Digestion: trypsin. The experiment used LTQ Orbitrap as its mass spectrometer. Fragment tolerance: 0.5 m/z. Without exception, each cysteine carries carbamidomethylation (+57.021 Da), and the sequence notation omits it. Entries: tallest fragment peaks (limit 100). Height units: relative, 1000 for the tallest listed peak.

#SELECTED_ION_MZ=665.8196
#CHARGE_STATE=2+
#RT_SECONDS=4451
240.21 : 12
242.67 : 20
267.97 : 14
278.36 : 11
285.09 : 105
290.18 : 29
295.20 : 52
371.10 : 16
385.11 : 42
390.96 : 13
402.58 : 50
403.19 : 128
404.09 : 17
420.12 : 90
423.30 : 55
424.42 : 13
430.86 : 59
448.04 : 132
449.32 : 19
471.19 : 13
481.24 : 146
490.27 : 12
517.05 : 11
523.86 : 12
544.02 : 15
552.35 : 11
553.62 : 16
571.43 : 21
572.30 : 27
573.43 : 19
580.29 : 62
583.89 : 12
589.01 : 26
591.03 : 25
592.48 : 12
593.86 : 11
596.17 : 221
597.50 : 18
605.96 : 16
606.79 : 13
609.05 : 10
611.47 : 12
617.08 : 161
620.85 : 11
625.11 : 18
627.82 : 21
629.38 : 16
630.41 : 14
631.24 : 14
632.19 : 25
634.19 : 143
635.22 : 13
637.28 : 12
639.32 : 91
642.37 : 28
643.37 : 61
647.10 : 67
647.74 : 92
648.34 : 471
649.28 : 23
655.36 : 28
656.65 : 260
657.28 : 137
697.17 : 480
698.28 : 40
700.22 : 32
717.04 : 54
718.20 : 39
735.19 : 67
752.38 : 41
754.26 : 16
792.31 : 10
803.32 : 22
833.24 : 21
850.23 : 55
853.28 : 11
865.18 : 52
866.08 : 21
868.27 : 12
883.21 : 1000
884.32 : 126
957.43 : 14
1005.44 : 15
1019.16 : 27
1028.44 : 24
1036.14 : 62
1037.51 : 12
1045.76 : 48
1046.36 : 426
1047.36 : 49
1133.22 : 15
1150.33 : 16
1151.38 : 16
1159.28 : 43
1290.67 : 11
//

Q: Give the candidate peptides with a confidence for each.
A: GNLYWTDWNR[Label:13C(6)]
Probability: 0.99

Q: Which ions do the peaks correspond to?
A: 481.24: y3; 596.17: y4; 697.17: y5; 883.21: y6; 1046.36: y7; 580.29: y8++; 285.09: b3; 448.04: b4; 634.19: b5; 735.19: b6; 850.23: b7; 865.18: y6-H2O; 1028.44: y7-H2O; 617.08: b5-NH3; 833.24: b7-NH3; 420.12: a4; 656.65: precursor-H2O++; 635.22: b5 isotope; 698.28: y5 isotope; 866.08: y6-H2O isotope; 884.32: y6 isotope; 1047.36: y7 isotope

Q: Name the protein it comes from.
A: Nidogen-1 (Nid1, P10493), residues 1074 to 1083; it is shared, with other genes numbering 2.

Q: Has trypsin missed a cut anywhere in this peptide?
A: No.